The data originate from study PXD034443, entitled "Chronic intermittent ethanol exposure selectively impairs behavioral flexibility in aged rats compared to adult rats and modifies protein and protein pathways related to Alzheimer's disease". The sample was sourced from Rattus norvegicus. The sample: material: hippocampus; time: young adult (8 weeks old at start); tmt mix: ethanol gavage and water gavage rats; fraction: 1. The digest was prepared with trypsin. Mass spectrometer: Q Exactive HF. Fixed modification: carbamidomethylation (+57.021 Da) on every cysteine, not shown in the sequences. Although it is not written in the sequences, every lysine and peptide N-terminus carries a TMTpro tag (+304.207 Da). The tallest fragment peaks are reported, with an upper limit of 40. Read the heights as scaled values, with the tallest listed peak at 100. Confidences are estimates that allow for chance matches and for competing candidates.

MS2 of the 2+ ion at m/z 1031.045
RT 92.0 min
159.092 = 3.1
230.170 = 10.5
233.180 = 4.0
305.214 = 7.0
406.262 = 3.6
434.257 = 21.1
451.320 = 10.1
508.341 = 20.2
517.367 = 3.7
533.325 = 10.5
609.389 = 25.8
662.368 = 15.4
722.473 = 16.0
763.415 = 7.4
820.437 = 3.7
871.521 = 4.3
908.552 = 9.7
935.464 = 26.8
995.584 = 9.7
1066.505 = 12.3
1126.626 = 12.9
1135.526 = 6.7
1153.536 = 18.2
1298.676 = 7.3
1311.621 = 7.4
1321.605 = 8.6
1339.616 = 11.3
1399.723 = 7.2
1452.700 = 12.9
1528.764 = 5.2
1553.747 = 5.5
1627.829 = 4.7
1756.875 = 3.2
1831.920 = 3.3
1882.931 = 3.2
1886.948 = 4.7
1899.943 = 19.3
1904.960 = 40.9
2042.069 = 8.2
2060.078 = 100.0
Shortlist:
* EVETGDMSWLTGK (high)
Mods: only the fixed ones
Formula: C78[13C]14H147N17[15N]4O29S
Theoretical neutral mass: 2060.0745 Da
Intensity explained: 60%
Backbone bonds with an ion: 12 of 12
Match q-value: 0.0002
Protein: Apoptosis-inducing factor 3 (Aifm3, A0A8I6A793)
Position in protein: 583-595
Protein's organism: Rattus norvegicus
Observed mass: 2060.075 Da
Order not shown by the fragments: none
Fragment annotation:
- imm W, 159.092
- tag ion, 305.214
- a(1), 406.262
- b(1), 434.257
- y(1), 451.320
- y(2), 508.341
- b(2), 533.325
- y(3), 609.389
- b(3), 662.368
- y(4), 722.473
- b(4), 763.415
- b(5), 820.437
- y(5), 908.552
- b(6), 935.464
- y(6), 995.584
- b(7), 1066.505
- y(7), 1126.626
- b(8)-H2O, 1135.526
- b(8), 1153.536
- y(9), 1298.676
- a(9), 1311.621
- b(9)-H2O, 1321.605
- b(9), 1339.616
- y(10), 1399.723
- b(10), 1452.700
- y(11), 1528.764
- b(11), 1553.747
- y(12), 1627.829